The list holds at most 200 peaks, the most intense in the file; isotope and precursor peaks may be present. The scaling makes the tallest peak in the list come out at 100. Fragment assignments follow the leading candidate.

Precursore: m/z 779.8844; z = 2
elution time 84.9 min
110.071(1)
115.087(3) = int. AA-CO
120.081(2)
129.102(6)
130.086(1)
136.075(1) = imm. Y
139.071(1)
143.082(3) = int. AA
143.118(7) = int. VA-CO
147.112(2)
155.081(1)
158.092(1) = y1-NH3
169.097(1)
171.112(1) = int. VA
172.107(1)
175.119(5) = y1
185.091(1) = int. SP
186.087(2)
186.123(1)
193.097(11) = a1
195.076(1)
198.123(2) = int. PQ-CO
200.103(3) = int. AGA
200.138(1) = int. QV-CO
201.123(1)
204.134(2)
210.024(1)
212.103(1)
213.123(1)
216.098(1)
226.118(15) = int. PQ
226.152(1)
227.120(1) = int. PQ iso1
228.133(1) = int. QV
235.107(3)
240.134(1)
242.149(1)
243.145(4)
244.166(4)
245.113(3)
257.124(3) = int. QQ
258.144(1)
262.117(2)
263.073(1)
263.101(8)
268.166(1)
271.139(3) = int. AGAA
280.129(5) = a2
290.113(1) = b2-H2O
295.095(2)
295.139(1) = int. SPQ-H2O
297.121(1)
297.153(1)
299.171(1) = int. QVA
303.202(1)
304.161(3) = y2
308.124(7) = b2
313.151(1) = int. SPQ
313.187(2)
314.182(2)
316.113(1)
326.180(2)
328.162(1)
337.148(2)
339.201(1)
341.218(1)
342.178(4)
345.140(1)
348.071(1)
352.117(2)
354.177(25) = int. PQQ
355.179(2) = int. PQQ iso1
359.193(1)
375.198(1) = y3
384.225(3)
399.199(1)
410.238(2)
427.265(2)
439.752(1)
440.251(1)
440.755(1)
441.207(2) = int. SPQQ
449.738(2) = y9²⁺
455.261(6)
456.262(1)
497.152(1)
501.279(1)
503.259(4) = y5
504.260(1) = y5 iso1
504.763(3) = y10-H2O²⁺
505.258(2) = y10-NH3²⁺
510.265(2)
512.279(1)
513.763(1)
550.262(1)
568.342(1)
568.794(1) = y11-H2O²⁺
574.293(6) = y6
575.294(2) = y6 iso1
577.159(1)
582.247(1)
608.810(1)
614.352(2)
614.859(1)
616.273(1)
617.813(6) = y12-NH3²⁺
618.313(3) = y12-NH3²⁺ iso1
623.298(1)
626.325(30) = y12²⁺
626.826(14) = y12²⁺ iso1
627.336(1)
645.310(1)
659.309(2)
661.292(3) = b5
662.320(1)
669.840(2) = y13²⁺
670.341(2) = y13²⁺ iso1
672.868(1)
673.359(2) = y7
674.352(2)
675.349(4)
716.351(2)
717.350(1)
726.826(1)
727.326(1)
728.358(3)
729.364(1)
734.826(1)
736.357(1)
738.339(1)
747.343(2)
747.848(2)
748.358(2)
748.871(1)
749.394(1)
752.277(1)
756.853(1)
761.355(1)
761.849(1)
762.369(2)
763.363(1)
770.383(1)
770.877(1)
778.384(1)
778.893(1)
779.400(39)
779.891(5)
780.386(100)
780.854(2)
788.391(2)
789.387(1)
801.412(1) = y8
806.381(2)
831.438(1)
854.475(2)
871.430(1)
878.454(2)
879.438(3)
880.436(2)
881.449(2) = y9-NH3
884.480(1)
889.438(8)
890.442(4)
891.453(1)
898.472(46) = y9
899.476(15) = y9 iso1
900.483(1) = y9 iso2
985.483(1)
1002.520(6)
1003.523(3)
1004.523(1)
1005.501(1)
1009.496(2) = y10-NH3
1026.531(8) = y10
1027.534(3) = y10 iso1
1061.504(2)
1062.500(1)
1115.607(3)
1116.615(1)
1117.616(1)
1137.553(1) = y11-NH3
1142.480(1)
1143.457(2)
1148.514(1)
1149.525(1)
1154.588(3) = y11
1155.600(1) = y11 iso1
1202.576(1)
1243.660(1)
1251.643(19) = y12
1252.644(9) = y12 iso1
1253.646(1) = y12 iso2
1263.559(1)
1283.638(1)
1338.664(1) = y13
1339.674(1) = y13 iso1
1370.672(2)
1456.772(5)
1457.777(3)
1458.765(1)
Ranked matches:
1. [Carbamidomethyl]-YSPQQPQVAGAAER	85%
2. another sequence or form	15%
Modifications: carbamidomethylation on the N-terminus
Mass error: +0.4 ppm
Intensity explained: 46%
Bonds covered: 12 of 13
Measured neutral mass: 1557.754 Da

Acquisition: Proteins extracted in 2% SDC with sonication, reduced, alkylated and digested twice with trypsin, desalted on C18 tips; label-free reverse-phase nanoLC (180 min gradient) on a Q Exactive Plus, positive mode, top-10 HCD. Digested with trypsin. Dissociation method: HCD.